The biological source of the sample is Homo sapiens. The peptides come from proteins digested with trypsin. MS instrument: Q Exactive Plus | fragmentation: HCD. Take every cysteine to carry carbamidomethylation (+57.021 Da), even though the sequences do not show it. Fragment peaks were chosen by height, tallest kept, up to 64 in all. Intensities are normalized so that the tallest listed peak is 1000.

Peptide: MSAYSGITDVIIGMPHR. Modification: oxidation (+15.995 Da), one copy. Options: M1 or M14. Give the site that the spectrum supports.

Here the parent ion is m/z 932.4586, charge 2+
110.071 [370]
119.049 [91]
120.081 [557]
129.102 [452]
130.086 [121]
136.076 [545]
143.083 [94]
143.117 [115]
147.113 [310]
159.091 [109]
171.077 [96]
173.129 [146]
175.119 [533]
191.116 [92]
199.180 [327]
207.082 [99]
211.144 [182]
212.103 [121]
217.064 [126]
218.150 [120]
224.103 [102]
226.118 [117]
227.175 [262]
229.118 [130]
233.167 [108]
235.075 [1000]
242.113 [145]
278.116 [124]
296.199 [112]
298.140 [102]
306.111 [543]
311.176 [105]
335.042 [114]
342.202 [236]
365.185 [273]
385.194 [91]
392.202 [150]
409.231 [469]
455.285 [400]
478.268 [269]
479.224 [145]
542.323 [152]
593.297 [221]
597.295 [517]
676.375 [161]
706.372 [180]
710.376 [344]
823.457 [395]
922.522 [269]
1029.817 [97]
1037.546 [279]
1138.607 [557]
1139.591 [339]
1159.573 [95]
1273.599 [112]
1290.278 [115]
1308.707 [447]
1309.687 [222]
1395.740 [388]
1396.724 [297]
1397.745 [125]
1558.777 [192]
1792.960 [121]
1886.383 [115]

The site of modification is M1; the peptide is M(ox)SAYSGITDVIIGMPHR. Fits M1, not M14: b2 at 235.075, b3 at 306.111 and y10 at 1138.607.

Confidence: 0.99
Marked peaks:
m/z 110.071: immonium H
m/z 136.076: immonium Y
m/z 171.077: b2-CH4SO
m/z 175.119: y1
m/z 199.180: int(II-CO)
m/z 207.082: a2
m/z 217.064: b2-H2O
m/z 227.175: int(II)
m/z 235.075: b2
m/z 242.113: b3-CH4SO
m/z 278.116: a3
m/z 306.111: b3
m/z 392.202: y3-NH3
m/z 409.231: y3
m/z 597.295: y5
m/z 710.376: y6
m/z 823.457: y7
m/z 922.522: y8
m/z 1037.546: y9
m/z 1138.607: y10
m/z 1308.707: y12
m/z 1395.740: y13